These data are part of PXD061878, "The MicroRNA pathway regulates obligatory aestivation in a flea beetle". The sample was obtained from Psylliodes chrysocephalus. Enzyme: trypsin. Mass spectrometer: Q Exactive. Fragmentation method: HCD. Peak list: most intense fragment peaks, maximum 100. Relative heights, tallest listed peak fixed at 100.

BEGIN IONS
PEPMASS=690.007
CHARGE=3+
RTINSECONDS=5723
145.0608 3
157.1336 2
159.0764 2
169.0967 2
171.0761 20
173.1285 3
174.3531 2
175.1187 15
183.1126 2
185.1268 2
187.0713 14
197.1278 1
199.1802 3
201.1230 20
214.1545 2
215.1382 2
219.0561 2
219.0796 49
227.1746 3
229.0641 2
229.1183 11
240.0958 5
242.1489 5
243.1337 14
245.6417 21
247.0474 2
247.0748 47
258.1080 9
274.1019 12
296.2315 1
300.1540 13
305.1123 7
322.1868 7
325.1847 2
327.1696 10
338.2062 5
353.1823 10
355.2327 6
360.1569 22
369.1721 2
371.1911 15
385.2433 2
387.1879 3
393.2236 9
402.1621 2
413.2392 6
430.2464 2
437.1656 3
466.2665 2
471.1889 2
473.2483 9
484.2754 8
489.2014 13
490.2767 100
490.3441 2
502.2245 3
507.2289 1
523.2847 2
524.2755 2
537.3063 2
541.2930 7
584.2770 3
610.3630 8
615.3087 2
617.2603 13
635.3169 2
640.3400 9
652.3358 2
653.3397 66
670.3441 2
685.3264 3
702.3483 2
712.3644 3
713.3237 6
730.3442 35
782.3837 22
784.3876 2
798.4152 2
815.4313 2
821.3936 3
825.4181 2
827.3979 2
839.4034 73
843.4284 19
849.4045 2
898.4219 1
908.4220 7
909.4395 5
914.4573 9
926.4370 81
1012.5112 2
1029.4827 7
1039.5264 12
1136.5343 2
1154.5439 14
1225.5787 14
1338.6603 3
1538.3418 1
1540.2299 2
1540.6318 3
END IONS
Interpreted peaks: internal-SG (145.0608) | internal-LA-CO (157.1336) | internal-AD-CO (159.0764) | internal-PA (169.0967) | internal-LS-CO (173.1285) | y1 (175.1187) | internal-LS-H2O (183.1126) | internal-LA (185.1268) | internal-AD (187.0713) | internal-LL-CO (199.1802) | internal-LS (201.1230) | internal-QL-CO (214.1545) | internal-LE-CO (215.1382) | a2 (219.0796) | internal-LL (227.1746) | b2-H2O (229.0641) | internal-DL (229.1183) | internal-EQ-H2O (240.0958) | internal-QL (242.1489) | internal-LE (243.1337) | y4^2 (245.6417) | b2 (247.0748) | internal-EQ (258.1080) | internal-SGE (274.1019) | internal-LAD (300.1540) | y2 (322.1868) | y5^2 (327.1696) | internal-LEQ-H2O (353.1823) | internal-QLL (355.2327) | b3 (360.1569) | internal-LEQ (371.1911) | internal-ADLS (387.1879) | y3 (393.2236) | internal-LLAD (413.2392) | internal-SGEY (437.1656) | b4-H2O (471.1889) | y4-NH3 (473.2483) | internal-LEQL (484.2754) | b4 (489.2014) | y4 (490.2767) | b5 (617.2603) | y5 (653.3397) | a6 (702.3483) | b6-NH3 (713.3237) | b6 (730.3442) | y6 (782.3837) | a7 (815.4313) | y7-H2O (821.3936) | b7-H2O (825.4181) | y7 (839.4034) | b7 (843.4284) | y8-H2O (908.4220) | b8 (914.4573) | y8 (926.4370) | b9 (1029.4827) | y9 (1039.5264) | y10-H2O (1136.5343) | y10 (1154.5439) | y11 (1225.5787) | y12 (1338.6603)
ID: DMLEQLLADLSGEYPAFR (0.99)
Formula: C92H142N22O30S | Explained intensity: 88% | Backbone bonds with an ion: 16 of 17 | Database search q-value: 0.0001 | Protein match: TraB domain-containing protein (PSYICH_LOCUS5698, A0A9P0CMU8) | Measured neutral mass: 2066.999 Da